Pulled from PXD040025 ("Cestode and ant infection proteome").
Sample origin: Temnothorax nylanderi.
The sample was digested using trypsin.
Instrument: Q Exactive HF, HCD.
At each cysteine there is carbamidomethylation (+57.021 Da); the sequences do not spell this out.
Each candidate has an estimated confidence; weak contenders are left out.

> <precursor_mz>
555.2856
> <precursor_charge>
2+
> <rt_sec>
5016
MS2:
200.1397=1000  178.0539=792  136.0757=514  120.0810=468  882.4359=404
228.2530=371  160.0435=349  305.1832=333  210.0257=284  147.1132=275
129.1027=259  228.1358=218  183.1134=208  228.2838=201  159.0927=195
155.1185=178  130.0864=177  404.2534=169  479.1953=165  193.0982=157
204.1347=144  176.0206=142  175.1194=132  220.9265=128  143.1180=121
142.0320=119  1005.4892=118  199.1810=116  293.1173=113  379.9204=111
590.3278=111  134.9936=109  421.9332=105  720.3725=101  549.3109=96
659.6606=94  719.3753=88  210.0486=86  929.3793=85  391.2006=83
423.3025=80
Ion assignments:
y1 +K: 147.1132
y2 +G: 204.1347
y3 +T: 305.1832
y4 +V: 404.2534
y5 +W: 590.3278
y6 +E: 719.3753
y7 +Y: 882.4359
b2 +NL: 228.1358
b3 +Y: 391.2006
y1-H2O: 129.1027
y1-NH3: 130.0864
a2: 200.1397
internal YEW: 479.1953
Y immonium: 136.0757
W immonium: 159.0927
Top candidate: NLYEWVTGK
Estimated confidence: firm, 99%
PTMs: none; Error: +1.2 ppm; Share of listed intensity explained: 46%; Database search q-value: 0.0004; Measured neutral mass: 1108.557 Da